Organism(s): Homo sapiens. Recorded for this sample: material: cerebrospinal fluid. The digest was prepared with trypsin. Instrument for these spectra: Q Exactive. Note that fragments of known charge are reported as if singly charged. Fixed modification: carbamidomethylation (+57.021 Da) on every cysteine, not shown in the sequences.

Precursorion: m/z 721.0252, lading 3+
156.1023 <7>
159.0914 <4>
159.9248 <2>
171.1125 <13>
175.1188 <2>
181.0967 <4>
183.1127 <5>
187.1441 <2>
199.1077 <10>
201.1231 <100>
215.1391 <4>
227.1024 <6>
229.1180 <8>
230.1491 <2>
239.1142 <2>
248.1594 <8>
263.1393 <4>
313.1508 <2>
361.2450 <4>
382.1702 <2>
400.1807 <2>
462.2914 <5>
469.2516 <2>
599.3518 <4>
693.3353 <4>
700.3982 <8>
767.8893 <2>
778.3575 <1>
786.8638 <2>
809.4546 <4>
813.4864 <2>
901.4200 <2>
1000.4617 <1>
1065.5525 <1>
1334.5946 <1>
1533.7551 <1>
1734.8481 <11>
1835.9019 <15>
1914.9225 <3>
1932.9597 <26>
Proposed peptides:
* DIPTNSPELEETLTHTITK and a sodium ion in place of a proton (+21.982 Da), position not fixed by the fragments (prob. 90%)
Source protein: Kininogen-1 (KNG1, P01042); Position in protein: 270-288
Assignments:
* 171.1125 = int PT-CO
* 181.0967 = int PT-H2O
* 187.1441 = int TL-CO
* 199.1077 = int PT
* 201.1231 = a2
* 215.1391 = int TL
* 227.1024 = int PE
* 229.1180 = b2
* 230.1491 = y2-H2O
* 239.1142 = int TH
* 248.1594 = y2
* 313.1508 = int PTN
* 361.2450 = y3
* 400.1807 = int PTNS
* 462.2914 = y4
* 599.3518 = y5
* 700.3982 = y6
* 813.4864 = y7
* 1065.5525 = y9
* 1533.7551 = y13
* 1734.8481 = y15
* 1835.9019 = y16
* 1914.9225 = y17-H2O
* 1932.9597 = y17